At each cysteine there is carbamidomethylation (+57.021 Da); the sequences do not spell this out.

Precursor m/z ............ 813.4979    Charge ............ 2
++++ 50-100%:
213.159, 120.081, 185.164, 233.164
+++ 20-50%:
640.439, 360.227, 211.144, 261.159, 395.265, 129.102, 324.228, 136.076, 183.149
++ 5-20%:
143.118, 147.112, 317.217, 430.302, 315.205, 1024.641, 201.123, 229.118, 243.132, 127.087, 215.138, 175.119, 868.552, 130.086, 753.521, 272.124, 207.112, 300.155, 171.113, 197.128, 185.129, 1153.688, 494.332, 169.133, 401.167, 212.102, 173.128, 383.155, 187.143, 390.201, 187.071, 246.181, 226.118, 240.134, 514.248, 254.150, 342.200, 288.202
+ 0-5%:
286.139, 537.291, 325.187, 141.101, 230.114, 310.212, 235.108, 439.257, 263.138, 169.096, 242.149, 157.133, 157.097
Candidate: VIFIEGVDIPIIAVK
ID confidence: high
Monoisotopic mass: 1624.9804 Da | Cleavages seen: 11 of 14 | Measured neutral mass: 1624.981 Da | Residues whose order the peaks leave open: V1-I2, G6-V7, P10-I11
Fragment matches:
  120.081 Imm-F
  129.102 y1-H2O
  130.086 y1-NH3
  143.118 AV-CO internal
  147.112 y1
  157.097 GV internal
  157.133 IA-CO internal
  171.113 AV internal
  183.149 IP-CO internal
  185.129 IA internal
  185.164 a2
  187.071 EG internal
  201.123 DI-CO internal
  211.144 IP internal
  213.159 b2
  215.138 IE-CO internal
  229.118 DI internal
  233.164 IF-CO internal
  243.132 IE internal
  246.181 y2
  261.159 IF internal
  272.124 GVD internal
  286.139 EGV internal
  300.155 IEG internal
  317.217 y3
  324.228 IPI internal
  360.227 b3
  390.201 FIE internal
  395.265 PIIA internal
  401.167 EGVD internal
  430.302 y4
  439.257 DIPI internal
  494.332 PIIAV internal
  640.439 y6
  753.521 y7
  868.552 y8
  1024.641 y10
  1153.688 y11

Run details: Peptides were produced with trypsin as the protease. Acquired with HCD fragmentation.